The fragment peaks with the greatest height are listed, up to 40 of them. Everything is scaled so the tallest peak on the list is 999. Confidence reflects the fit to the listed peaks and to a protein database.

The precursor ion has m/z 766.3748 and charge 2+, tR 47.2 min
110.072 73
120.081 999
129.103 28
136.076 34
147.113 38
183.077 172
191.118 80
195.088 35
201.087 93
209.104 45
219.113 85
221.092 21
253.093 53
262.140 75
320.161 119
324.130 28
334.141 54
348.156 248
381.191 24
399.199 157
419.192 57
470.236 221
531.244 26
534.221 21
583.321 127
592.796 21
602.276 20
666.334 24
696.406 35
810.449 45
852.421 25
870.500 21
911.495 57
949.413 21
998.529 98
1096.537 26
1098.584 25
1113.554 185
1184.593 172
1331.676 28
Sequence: [Acetyl]-SAFADSTNIIAHDK
Reliability: 99%
Modifications: acetylation on the N-terminus | Theoretical neutral mass: 1530.7314 Da | Mass error: +2.4 ppm | Bond coverage: 12 of 13
Annotated peaks: 147.113: y1+; 262.140: y2+; 399.199: y3+; 470.236: y4+; 583.321: y5+; 696.406: y6+; 810.449: y7+; 911.495: y8+; 998.529: y9+; 1113.554: y10+; 1184.593: y11+; 592.796: y11++; 666.334: y12++; 201.087: b2+; 348.156: b3+; 419.192: b4+; 534.221: b5+; 129.103: y1-H2O+; 381.191: y3-H2O+; 1096.537: y10-NH3+; 183.077: b2-H2O+; 320.161: a3+; 191.118: int(AF-CO); 209.104: int(AH); 219.113: int(AF); 253.093: int(HD); 324.130: int(AHD); 334.141: int(FAD); 110.072: imm. H; 120.081: imm. F

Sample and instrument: The digest was prepared with trypsin. These are HCD spectra.